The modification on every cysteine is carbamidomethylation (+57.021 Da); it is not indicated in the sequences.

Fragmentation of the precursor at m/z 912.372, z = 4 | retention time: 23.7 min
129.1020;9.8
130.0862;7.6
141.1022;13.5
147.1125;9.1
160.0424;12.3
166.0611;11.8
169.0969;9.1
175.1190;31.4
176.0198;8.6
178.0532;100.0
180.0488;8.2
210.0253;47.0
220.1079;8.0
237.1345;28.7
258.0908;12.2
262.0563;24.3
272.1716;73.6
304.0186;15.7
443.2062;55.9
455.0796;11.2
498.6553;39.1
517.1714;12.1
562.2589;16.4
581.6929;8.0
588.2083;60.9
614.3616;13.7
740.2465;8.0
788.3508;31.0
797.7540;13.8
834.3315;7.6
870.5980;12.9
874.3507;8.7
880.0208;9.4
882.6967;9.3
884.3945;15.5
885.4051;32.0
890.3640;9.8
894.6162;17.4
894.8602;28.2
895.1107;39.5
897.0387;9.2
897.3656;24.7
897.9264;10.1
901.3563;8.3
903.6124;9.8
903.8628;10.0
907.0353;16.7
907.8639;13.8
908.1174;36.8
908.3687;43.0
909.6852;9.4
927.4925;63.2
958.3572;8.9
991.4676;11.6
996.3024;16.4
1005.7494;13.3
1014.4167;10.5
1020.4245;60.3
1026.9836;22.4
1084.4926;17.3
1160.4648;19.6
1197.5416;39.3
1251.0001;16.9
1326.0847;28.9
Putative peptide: APGSCDPGTDPCPEDASTPRPPEASSSPPEGSQDR, carrying a calcium ion in place of two protons (+37.947 Da) at an undetermined site - possible
Observed mass: 3645.459 Da
Interpreted peaks: b6 at 588.2083, y29^3 at 1020.4245, y8^2 at 443.2062, precursor-NH3^4 M+1 at 908.3687, y34^4 M+2 at 895.1107, y23^2 at 1197.5416, precursor-NH3^4 at 908.1174, y8 at 885.4051, y1 at 175.1190, y7 at 788.3508, y25^2 at 1326.0847, y34^4 M+1 at 894.8602, y20^2 at 1026.9836, y34^4 at 894.6162, y21^2 at 1084.4926, y5 at 562.2589, b10 at 996.3024, y25^3 at 884.3945, precursor-H2O^4 at 907.8639, a2 at 141.1022, internal-PGSCD at 517.1714, y19^2 at 991.4676, b2 at 169.0969

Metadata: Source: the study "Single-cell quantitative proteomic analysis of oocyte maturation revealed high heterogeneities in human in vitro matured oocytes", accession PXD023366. Species of origin: Homo sapiens. Sample details: material: oocyte (single cell); time: germinal vesicle stage; treatment: none (immature). Peptides were produced with trypsin as the protease. Run on Q Exactive HF, fragmented with HCD.